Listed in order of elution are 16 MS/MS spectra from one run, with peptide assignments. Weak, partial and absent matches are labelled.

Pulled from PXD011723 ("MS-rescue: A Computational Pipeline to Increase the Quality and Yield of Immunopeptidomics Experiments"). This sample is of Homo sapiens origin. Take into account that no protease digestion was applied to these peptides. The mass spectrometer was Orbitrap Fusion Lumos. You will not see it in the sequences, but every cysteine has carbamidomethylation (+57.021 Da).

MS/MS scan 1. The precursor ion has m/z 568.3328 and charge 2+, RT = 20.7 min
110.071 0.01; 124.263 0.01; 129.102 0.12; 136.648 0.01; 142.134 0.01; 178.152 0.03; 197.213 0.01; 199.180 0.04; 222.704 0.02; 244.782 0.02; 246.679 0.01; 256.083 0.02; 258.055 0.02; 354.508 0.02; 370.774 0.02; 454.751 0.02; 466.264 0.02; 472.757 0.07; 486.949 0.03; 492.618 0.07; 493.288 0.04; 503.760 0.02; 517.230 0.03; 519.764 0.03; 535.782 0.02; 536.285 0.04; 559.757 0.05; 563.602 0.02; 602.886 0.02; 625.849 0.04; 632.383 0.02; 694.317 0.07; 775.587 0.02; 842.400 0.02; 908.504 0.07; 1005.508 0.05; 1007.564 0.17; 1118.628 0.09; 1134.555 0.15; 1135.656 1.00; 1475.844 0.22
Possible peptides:
  KVFEKSRNK: 90%
Mass error: +0.1 ppm
Species: Homo sapiens
Precursor neutral mass: 1134.651 Da
Fragment ions: 129.102 = y1-H2O+, 454.751 = y7++, 632.383 = b5+, 908.504 = y7+, 1007.564 = y8+, 1135.656 = precursor+

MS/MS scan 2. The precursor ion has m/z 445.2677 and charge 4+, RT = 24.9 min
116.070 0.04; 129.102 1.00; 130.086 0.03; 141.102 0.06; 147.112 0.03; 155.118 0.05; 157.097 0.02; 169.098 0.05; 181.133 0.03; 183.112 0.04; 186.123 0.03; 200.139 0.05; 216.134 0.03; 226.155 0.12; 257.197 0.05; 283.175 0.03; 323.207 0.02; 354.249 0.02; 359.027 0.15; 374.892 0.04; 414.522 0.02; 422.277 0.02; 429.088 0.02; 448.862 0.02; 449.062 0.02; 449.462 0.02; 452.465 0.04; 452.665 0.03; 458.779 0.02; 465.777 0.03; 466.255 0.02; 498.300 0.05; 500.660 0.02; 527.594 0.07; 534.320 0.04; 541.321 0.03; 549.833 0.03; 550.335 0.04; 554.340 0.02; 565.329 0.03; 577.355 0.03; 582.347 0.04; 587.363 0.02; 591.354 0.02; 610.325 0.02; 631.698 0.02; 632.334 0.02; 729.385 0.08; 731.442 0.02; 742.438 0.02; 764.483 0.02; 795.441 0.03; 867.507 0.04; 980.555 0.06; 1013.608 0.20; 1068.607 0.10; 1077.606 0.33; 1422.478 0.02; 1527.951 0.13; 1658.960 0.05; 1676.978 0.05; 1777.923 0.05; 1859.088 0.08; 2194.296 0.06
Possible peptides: unassigned
Precursor neutral mass: 1777.042 Da

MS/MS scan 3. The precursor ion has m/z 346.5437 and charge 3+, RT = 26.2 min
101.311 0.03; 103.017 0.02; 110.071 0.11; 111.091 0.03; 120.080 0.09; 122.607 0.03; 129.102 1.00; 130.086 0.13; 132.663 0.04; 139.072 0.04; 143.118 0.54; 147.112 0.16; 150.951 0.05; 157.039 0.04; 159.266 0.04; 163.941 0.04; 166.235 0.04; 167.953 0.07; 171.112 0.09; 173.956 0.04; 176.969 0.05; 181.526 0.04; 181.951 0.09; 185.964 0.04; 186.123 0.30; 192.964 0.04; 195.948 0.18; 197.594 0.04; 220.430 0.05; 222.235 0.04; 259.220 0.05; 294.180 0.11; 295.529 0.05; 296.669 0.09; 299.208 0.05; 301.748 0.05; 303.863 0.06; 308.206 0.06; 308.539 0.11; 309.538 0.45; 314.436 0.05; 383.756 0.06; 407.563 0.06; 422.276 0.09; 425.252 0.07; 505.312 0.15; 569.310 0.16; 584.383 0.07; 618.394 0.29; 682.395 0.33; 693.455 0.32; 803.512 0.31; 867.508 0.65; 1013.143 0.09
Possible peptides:
  AVGKIM(ox)KFK: 99%
Mass error: -1.0 ppm
Species: Homo sapiens
Precursor neutral mass: 1036.609 Da
Fragment ions: 120.080 = imm F, 129.102 = y1-H2O+, 130.086 = y1-NH3+, 143.118 = a2+, 147.112 = y1+, 171.112 = b2+, 294.180 = y2+, 299.208 = internal GKI, 422.276 = y3+, 505.312 = y4-CH4SO+, 569.310 = y4+, 618.394 = y5-CH4SO+, 682.395 = y5+, 803.512 = y7-CH4SO+, 867.508 = y7+

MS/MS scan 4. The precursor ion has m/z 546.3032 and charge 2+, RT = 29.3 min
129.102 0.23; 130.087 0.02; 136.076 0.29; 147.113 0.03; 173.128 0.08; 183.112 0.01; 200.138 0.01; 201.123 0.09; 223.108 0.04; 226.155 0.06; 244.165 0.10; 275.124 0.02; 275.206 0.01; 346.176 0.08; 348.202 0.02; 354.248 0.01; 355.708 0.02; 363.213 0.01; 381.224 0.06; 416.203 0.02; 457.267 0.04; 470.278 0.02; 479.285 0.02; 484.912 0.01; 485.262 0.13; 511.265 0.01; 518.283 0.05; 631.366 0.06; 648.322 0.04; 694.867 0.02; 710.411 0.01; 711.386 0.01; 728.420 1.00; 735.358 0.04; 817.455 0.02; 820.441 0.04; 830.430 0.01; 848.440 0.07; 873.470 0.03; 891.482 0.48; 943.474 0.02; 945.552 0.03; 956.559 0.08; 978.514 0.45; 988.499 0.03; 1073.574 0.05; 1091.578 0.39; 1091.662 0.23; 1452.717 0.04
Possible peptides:
  ISYPLHHPK: 99%
Mass error: -0.5 ppm
Species: Homo sapiens
Precursor neutral mass: 1090.592 Da
Fragment ions: 129.102 = y1-H2O+, 130.087 = y1-NH3+, 136.076 = imm Y, 147.113 = y1+, 173.128 = a2+, 183.112 = b2-H2O+, 201.123 = b2+, 226.155 = y2-H2O+, 244.165 = y2+, 275.124 = internal HH, 346.176 = b3-H2O+, 348.202 = internal PLH, 363.213 = y3-H2O+, 381.224 = y3+, 485.262 = internal PLHH, 511.265 = internal YPLH, 518.283 = y4+, 631.366 = y5+, 711.386 = b6+, 728.420 = y6+, 820.441 = a7+, 830.430 = b7-H2O+, 848.440 = b7+, 891.482 = y7+, 978.514 = y8+

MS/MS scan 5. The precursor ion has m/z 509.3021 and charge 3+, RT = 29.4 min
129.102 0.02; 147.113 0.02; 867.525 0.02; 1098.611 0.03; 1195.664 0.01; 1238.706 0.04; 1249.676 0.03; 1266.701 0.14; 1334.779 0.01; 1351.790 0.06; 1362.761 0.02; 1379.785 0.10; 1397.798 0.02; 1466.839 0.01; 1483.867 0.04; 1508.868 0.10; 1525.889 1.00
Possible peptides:
  RLRRLGDSSGPALK: 90%
Mass error: -0.3 ppm
Species: Homo sapiens
Precursor neutral mass: 1524.884 Da
Fragment ions: 129.102 = y1-H2O+, 147.113 = y1+, 867.525 = b7+, 1098.611 = b10+, 1195.664 = b11+, 1238.706 = y12-H2O+, 1249.676 = b12-NH3+, 1266.701 = b12+, 1351.790 = y13-H2O+, 1362.761 = b13-NH3+, 1379.785 = b13+, 1525.889 = precursor+

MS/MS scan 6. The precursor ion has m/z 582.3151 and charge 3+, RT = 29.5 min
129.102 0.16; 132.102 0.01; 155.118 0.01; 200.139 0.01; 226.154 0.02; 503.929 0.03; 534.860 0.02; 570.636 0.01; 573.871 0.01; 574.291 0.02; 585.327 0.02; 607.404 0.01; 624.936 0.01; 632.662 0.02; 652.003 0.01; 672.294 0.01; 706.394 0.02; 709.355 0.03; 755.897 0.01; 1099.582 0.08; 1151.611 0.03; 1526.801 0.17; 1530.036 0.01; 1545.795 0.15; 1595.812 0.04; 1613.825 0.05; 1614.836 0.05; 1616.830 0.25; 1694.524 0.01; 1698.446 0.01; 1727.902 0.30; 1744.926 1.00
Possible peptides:
  KAKASQRRQDLEDSL: 99%
Mass error: +0.4 ppm
Species: Homo sapiens
Precursor neutral mass: 1743.923 Da
Fragment ions: 132.102 = y1+, 200.139 = b2+, 585.327 = b10++, 706.394 = b12++, 709.355 = y12++, 1526.801 = b13+, 1545.795 = y13+, 1595.812 = b14-H2O+, 1613.825 = b14+, 1614.836 = b14+ M+1, 1616.830 = y14+, 1744.926 = precursor+

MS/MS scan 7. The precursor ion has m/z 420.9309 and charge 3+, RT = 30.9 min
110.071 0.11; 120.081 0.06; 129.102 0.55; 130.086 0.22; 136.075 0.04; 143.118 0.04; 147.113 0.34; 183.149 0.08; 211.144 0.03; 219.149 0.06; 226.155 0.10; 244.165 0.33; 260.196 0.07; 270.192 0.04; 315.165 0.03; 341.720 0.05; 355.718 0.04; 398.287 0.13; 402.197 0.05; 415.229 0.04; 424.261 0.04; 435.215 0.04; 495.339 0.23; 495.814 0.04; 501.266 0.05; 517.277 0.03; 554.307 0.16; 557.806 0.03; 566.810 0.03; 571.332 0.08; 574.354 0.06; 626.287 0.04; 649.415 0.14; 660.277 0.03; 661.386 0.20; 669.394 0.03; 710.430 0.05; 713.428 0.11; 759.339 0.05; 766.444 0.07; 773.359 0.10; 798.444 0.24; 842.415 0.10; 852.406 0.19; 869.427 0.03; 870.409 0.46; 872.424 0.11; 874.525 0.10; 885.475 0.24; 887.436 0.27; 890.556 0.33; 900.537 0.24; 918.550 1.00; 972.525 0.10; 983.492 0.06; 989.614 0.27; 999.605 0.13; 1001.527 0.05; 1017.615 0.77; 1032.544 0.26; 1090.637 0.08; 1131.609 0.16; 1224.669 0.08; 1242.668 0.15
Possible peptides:
  RIKPPGPTAVPK: 99%
Mass error: -0.4 ppm
Species: Homo sapiens
Precursor neutral mass: 1259.771 Da
Fragment ions: 129.102 = y1-H2O+, 130.086 = y1-NH3+, 147.113 = y1+, 226.155 = y2-H2O+, 244.165 = y2+, 270.192 = b2+, 398.287 = b3+, 424.261 = b8++, 495.339 = b4+, 649.415 = b6+, 669.394 = y7+, 766.444 = y8+, 890.556 = a9+, 900.537 = b9-H2O+, 918.550 = b9+, 999.605 = b10-H2O+, 1017.615 = b10+
Probably mixed in: KVFSHSSNLIK, 3+, precursor 420.57. Ions: 260.196 = y2+, 574.354 = y5+, 661.386 = y6+, 798.444 = y7+, 885.475 = y8+, 887.436 = b8+, 1032.544 = y9+, 1131.609 = y10+

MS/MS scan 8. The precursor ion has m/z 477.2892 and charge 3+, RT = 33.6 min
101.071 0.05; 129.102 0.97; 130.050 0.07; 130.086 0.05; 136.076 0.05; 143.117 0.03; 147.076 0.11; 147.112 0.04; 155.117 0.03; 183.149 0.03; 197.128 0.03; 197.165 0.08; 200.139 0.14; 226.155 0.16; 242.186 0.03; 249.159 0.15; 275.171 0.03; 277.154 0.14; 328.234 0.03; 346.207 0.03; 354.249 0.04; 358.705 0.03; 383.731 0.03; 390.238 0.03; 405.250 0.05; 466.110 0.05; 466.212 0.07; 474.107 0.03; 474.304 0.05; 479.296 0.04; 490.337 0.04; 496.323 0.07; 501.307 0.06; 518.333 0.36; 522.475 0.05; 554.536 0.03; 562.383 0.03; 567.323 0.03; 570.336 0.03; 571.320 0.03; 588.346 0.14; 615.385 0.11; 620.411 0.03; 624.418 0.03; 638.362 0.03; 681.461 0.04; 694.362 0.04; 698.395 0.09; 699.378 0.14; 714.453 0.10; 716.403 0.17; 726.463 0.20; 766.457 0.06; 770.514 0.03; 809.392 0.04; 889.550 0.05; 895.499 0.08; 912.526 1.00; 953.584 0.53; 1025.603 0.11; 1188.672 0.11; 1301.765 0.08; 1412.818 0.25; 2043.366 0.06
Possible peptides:
  KLYLPVQNKAKQ: 99%
Mass error: +0.3 ppm
Species: Homo sapiens
Precursor neutral mass: 1428.846 Da
Fragment ions: 101.071 = imm Q, 130.050 = y1-NH3+, 136.076 = imm Y, 147.076 = y1+, 197.128 = internal PV, 200.139 = internal KA, 242.186 = b2+, 249.159 = internal LY-CO, 275.171 = y2+, 277.154 = internal LY, 328.234 = internal KAK, 346.207 = y3+, 358.705 = y6++, 390.238 = internal LYL, 405.250 = b3+, 474.304 = y4+, 490.337 = a4+, 501.307 = b4-NH3+, 518.333 = b4+, 567.323 = internal PVQNK, 571.320 = y5-NH3+, 588.346 = y5+, 615.385 = b5+, 638.362 = internal PVQNKA, 699.378 = y6-NH3+, 714.453 = b6+, 716.403 = y6+, 895.499 = y8-NH3+, 912.526 = y8+, 1025.603 = y9+, 1188.672 = y10+, 1301.765 = y11+

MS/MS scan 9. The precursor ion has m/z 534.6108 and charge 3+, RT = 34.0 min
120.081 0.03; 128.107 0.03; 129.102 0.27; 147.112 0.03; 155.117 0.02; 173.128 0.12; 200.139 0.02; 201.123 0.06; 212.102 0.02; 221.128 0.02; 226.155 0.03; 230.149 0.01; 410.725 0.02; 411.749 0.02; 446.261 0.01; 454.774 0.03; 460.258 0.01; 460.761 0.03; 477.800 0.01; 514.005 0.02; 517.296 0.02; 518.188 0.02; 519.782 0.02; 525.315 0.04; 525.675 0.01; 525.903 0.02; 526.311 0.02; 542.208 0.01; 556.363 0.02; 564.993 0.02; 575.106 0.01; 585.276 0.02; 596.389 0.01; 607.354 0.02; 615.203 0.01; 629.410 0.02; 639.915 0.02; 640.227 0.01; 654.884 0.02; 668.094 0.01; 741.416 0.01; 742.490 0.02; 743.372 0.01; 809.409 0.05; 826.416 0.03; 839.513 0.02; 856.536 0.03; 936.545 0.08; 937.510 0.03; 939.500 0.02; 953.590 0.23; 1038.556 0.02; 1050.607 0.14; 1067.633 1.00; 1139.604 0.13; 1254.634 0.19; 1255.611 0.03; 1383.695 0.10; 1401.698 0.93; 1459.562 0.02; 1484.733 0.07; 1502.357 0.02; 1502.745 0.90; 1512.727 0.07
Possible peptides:
  VTFDTTKSDGQFKK: 99%
Mass error: +0.6 ppm
Species: Homo sapiens
Precursor neutral mass: 1600.811 Da
Fragment ions: 120.081 = imm F, 129.102 = y1-H2O+, 147.112 = y1+, 173.128 = a2+, 201.123 = b2+, 230.149 = internal TK, 460.258 = y8-H2O++, 519.782 = y9++, 607.354 = y5+, 809.409 = y7+, 937.510 = y8+, 1038.556 = y9+, 1139.604 = y10+, 1254.634 = y11+, 1383.695 = y12-H2O+, 1401.698 = y12+, 1484.733 = y13-H2O+, 1502.745 = y13+
Probably mixed in: NPNLRKNVL, 2+, precursor 534.32. Ions: 212.102 = b2+, 629.410 = y5+, 742.490 = y6+, 856.536 = y7+, 953.590 = y8+

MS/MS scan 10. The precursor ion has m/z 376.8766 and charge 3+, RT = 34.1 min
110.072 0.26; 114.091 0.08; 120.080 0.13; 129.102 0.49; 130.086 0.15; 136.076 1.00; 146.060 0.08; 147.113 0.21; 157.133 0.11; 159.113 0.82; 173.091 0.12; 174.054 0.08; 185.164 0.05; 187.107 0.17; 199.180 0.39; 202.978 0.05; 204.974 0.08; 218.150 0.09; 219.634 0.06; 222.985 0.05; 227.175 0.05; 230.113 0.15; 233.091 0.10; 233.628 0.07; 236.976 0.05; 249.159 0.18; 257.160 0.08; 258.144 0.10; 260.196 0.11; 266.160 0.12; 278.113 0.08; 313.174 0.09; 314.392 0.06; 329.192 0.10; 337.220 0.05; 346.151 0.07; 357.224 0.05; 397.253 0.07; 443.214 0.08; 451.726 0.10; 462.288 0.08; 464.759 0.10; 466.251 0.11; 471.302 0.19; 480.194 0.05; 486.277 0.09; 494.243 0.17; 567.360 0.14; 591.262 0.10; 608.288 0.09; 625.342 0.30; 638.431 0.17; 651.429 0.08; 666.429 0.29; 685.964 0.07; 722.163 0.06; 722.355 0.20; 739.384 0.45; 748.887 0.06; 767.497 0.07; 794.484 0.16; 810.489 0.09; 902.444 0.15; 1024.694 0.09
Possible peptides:
  IIYNGGNHKL: 99%
Mass error: -0.7 ppm
Species: Homo sapiens
Precursor neutral mass: 1127.608 Da
Fragment ions: 110.072 = imm H, 114.091 = y1-H2O+, 136.076 = imm Y, 199.180 = a2+, 227.175 = b2+, 260.196 = y2+, 313.174 = y6++, 397.253 = y3+, 443.214 = y8-NH3++, 451.726 = y8++, 625.342 = y6+, 722.355 = y7-NH3+, 739.384 = y7+, 902.444 = y8+

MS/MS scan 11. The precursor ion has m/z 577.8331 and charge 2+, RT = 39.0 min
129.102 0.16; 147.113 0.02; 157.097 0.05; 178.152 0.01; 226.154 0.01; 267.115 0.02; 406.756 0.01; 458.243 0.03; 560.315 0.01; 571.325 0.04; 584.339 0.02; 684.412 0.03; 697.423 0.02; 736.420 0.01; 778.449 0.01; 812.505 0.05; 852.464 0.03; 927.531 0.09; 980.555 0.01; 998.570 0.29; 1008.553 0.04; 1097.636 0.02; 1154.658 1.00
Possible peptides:
  GVAMVLLHTTI: 99%
Mass error: -1.1 ppm
Species: Homo sapiens
Precursor neutral mass: 1153.652 Da
Fragment ions: 129.102 = a2+, 157.097 = b2+, 458.243 = b5+, 571.325 = b6+, 584.339 = y5+, 684.412 = b7+, 697.423 = y6+, 927.531 = y8+, 980.555 = y9-H2O+, 998.570 = y9+, 1097.636 = y10+, 1154.658 = precursor+

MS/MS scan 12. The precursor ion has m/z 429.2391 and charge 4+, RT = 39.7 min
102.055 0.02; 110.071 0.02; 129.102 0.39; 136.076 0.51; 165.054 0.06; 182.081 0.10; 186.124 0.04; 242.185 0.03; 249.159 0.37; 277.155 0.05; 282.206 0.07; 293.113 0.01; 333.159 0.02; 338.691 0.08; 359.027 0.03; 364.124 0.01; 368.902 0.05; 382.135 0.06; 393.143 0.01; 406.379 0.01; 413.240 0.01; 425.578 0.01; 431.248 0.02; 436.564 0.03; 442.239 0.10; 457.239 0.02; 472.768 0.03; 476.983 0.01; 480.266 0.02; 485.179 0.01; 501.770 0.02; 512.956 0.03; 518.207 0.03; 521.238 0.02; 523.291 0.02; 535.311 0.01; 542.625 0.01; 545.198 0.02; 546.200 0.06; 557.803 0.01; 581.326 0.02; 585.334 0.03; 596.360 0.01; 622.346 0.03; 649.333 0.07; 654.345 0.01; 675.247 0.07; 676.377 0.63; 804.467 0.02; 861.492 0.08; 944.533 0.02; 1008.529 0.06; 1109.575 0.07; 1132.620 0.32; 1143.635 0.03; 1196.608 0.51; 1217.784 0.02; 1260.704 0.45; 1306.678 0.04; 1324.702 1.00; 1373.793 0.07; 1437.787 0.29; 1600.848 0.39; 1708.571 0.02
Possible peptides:
  LYIKSTM(ox)GKPQRLY: 98%
Mass error: -0.6 ppm
Species: Homo sapiens
Precursor neutral mass: 1712.927 Da
Fragment ions: 136.076 = imm Y, 182.081 = y1+, 186.124 = internal GK, 242.185 = internal IK, 249.159 = a2+, 277.155 = b2+, 333.159 = internal M(ox)GK, 338.691 = y5++, 393.143 = internal STM(ox)G, 413.240 = precursor-CH4SO++++, 431.248 = y7++, 442.239 = y11+++, 654.345 = y11-NH3++, 676.377 = y5+, 804.467 = y6+, 861.492 = y7+, 944.533 = y8-CH4SO+, 1008.529 = y8+, 1109.575 = y9+, 1196.608 = y10+, 1260.704 = y11-CH4SO+, 1324.702 = y11+, 1373.793 = y12-CH4SO+, 1437.787 = y12+, 1600.848 = y13+

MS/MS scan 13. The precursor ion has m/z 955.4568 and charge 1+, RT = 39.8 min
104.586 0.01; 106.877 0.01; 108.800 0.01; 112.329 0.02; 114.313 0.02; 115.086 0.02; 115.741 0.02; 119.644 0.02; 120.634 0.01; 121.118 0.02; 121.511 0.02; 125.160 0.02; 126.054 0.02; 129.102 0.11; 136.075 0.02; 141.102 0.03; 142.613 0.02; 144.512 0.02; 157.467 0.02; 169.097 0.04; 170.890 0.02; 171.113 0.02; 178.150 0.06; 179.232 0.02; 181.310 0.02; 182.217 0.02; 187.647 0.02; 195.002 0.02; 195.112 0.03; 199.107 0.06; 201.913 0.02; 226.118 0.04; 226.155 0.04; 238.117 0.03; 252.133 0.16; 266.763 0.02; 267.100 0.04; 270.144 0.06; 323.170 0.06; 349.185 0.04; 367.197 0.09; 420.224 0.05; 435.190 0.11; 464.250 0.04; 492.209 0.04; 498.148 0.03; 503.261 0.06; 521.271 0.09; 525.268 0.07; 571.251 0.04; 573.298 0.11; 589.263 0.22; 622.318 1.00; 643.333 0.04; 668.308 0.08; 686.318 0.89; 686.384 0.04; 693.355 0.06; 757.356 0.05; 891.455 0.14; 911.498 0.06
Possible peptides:
  TPAPPGPATM(ox): 99%
Mass error: +1.5 ppm
Species: Homo sapiens
Precursor neutral mass: 954.450 Da
Fragment ions: 141.102 = internal PA-CO, 169.097 = internal PA, 171.113 = a2+, 195.112 = internal PP, 199.107 = b2+, 226.118 = internal GPA, 252.133 = internal PPG, 267.100 = y2+, 270.144 = b3+, 323.170 = internal APPG, 349.185 = internal PPGP, 367.197 = b4+, 420.224 = internal PAPPG, 435.190 = y4+, 464.250 = b5+, 492.209 = y5+, 503.261 = b6-H2O+, 521.271 = b6+, 525.268 = y6-CH4SO+, 571.251 = y6-H2O+, 589.263 = y6+, 622.318 = y7-CH4SO+, 668.308 = y7-H2O+, 686.318 = y7+, 693.355 = y8-CH4SO+, 757.356 = y8+, 891.455 = precursor-CH4SO+

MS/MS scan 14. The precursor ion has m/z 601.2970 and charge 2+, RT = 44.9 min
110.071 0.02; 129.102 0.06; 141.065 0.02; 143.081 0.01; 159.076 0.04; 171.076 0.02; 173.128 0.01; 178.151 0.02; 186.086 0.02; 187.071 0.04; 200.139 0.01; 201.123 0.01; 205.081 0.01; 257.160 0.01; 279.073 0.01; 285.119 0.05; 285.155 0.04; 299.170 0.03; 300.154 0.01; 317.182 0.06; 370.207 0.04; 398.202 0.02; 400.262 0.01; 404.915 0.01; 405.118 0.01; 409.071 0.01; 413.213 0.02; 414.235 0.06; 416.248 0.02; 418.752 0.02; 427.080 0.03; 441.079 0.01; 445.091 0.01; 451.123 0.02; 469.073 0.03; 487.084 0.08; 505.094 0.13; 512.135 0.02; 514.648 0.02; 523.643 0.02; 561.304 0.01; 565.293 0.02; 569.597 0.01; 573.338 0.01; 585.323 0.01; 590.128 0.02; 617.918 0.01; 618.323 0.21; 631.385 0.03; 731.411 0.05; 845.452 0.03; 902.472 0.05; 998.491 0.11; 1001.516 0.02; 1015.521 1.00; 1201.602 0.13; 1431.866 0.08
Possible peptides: no confident match
Precursor neutral mass: 1200.579 Da

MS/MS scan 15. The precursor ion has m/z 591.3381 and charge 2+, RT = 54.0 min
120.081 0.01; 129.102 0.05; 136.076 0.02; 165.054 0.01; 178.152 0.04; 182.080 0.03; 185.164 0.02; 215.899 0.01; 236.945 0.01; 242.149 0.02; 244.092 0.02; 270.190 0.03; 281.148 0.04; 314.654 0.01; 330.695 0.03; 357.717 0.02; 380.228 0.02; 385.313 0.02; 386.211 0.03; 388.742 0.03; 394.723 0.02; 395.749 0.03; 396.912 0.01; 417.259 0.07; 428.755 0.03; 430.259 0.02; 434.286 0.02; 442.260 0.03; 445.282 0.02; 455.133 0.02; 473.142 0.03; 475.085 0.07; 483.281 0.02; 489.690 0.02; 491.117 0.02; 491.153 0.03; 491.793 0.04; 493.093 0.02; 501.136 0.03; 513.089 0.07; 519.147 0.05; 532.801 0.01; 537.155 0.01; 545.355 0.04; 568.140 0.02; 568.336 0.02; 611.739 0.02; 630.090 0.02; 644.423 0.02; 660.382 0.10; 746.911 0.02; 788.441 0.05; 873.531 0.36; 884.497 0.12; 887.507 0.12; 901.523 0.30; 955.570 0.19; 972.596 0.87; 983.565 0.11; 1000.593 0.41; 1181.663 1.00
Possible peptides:
  RLFKDQLVY: 99%
Mass error: +1.0 ppm
Species: Homo sapiens
Precursor neutral mass: 1180.662 Da
Fragment ions: 120.081 = imm F, 136.076 = imm Y, 182.080 = y1+, 270.190 = b2+, 281.148 = y2+, 330.695 = b5++, 386.211 = b6-NH3++, 394.723 = b6++, 417.259 = b3+, 442.260 = b7-H2O++, 491.793 = b8-H2O++, 545.355 = b4+, 660.382 = b5+, 788.441 = b6+, 873.531 = a7+, 884.497 = b7-NH3+, 901.523 = b7+, 972.596 = a8+, 983.565 = b8-NH3+, 1000.593 = b8+, 1181.663 = precursor+

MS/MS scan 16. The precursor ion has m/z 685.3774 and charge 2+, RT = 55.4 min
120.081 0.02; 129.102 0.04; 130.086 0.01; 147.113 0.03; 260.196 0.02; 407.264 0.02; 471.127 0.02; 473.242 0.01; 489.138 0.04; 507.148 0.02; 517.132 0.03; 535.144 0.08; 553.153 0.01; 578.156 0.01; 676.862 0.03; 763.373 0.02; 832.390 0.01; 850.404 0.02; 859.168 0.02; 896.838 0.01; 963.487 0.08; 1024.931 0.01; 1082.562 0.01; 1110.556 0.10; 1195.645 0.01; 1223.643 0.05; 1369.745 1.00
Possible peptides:
  RLYTNDSIFLK: 98%
Mass error: +0.1 ppm
Species: Homo sapiens
Precursor neutral mass: 1368.740 Da
Fragment ions: 120.081 = imm F, 129.102 = y1-H2O+, 130.086 = y1-NH3+, 147.113 = y1+, 260.196 = y2+, 407.264 = y3+, 473.242 = b8-H2O++, 676.862 = precursor-NH3++, 763.373 = b6+, 832.390 = b7-H2O+, 850.404 = b7+, 963.487 = b8+, 1082.562 = a9+, 1110.556 = b9+, 1195.645 = y10-H2O+, 1223.643 = b10+, 1369.745 = precursor+